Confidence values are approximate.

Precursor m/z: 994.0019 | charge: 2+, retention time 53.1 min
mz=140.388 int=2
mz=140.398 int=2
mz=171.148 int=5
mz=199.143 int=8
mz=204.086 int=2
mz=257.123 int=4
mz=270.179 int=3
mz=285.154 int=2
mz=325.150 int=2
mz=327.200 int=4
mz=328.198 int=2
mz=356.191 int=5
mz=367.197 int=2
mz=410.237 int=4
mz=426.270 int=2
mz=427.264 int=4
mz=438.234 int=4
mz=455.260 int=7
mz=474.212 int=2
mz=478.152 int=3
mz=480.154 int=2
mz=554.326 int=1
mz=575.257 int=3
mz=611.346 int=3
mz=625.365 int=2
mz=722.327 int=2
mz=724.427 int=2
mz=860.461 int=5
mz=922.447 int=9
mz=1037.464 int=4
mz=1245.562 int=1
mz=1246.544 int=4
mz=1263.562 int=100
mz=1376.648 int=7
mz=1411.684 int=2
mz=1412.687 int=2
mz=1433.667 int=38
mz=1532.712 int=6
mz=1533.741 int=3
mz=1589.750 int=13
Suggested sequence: VVAQGVGIPEDSIFTMAD(-18.01)R
Posterior probability: 80%
Observed mass: 1985.989 Da
Matched peaks: 474.212 -> y4; 575.257 -> y5; 722.327 -> y6; 922.447 -> y8; 1037.464 -> y9; 1263.562 -> y11; 1376.648 -> y12; 1433.667 -> y13; 1532.712 -> y14; 1589.750 -> y15; 199.143 -> b2; 270.179 -> b3; 455.260 -> b5; 554.326 -> b6; 611.346 -> b7; 724.427 -> b8; 1245.562 -> y11-H2O; 1246.544 -> y11-NH3; 438.234 -> b5-NH3; 171.148 -> a2; 427.264 -> a5; 257.123 -> internal AQG; 285.154 -> internal QGV; 327.200 -> internal GVGI; 356.191 -> internal VAQG

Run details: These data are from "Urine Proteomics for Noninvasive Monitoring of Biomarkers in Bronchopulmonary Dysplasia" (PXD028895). Species of origin: Homo sapiens. Conditions of this sample: material: urine; time: within 72 hours of birth; extract: MStern Blotting tryptic digest. The proteins underwent trypsin digestion. Instrument: Q Exactive; fragmentation: HCD.